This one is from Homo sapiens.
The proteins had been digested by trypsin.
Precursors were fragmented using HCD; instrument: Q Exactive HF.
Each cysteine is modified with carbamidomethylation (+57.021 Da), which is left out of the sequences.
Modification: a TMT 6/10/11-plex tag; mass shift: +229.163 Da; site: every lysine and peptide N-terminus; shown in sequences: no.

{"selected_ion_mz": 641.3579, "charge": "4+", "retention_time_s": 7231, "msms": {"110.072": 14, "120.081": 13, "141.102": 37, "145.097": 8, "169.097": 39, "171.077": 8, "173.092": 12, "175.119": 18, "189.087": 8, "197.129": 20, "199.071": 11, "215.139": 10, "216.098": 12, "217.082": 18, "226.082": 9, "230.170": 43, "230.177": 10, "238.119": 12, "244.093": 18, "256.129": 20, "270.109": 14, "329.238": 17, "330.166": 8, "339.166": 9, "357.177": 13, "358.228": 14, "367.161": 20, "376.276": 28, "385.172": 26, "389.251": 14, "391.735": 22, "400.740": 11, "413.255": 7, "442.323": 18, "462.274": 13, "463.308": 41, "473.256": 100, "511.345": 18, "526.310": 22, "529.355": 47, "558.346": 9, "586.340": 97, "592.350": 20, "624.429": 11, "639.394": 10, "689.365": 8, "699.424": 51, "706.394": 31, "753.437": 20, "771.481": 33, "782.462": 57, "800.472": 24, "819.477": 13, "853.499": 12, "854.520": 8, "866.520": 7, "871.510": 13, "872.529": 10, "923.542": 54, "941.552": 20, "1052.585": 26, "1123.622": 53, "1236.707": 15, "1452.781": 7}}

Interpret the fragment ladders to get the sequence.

The neutral mass of the precursor (m/z 641.3579, 4+) is 2561.402 Da.

y ladder, read from the C-terminal end, beginning with water plus a proton (19.018):
y1 175.119: +156.101 = R
y3 389.251: +214.132 = possibly L/I + T (order not shown)
y4 526.310: +137.059 = H
y5 639.394: +113.084 = L/I
y6 753.437: +114.043 = N
y7 866.520: +113.083 = L/I
y8 923.542: +57.022 = G
y9 1052.585: +129.043 = E
y10 1123.622: +71.037 = A
y11 1236.707: +113.085 = L/I
y13 1452.781: +216.074 = possibly D + T, or E + S (order not shown)
The whole peptide (MH+) lies 1109.63 above the last y ion, matching a gap, left open

The b series goes from the N-terminus, and its starting value is a proton (1.007):
b1 358.228: +357.221 = Q with the terminal +229.16
b2 473.256: +115.028 = D
b3 586.340: +113.084 = L/I
b4 699.424: +113.084 = L/I
b5 800.472: +101.048 = T
b6 871.510: +71.038 = A

b 871.510 plus y 1452.781 differs from the neutral mass plus two protons by 239.13 = a gap, left open

These steps get as far as QDLLTA[gap 239.13][gap 216.074]LAEGLNLH[gap 214.132]R, leaving the gaps open. L stands for leucine or isoleucine, which have the same mass.

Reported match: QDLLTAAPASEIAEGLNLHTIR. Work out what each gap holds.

239.13: APA, 239.127 by calculation
216.074: SE, 216.075 by calculation
214.132: TI, 214.132 by calculation
The whole peptide comes to 2561.402 Da, against 2561.402 measured.

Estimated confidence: confident
Fragment annotation: imm(H) (110.07); int AP-CO (141.10); int TA-CO (145.10); int AP (169.10); int TA (173.09); y1 (175.12); int SE-CO (189.09); int LT-H2O (197.13); int SE-H2O (199.07); int LT (215.14); int SE (217.08); tag ion (230.17); int PAS-H2O (238.12); int PAS (256.13); int SEI (330.17); b1 (358.23); int PASE (385.17); y3 (389.25); y8++ (462.27); b2 (473.26); y4 (526.31); a3 (558.35); b3 (586.34); y5 (639.39); b4 (699.42); y6 (753.44); b5-H2O (782.46); b5 (800.47); b6-H2O (853.50); y7 (866.52); b6 (871.51); y8 (923.54); y9 (1052.59); y10 (1123.62); y11 (1236.71); y13 (1452.78)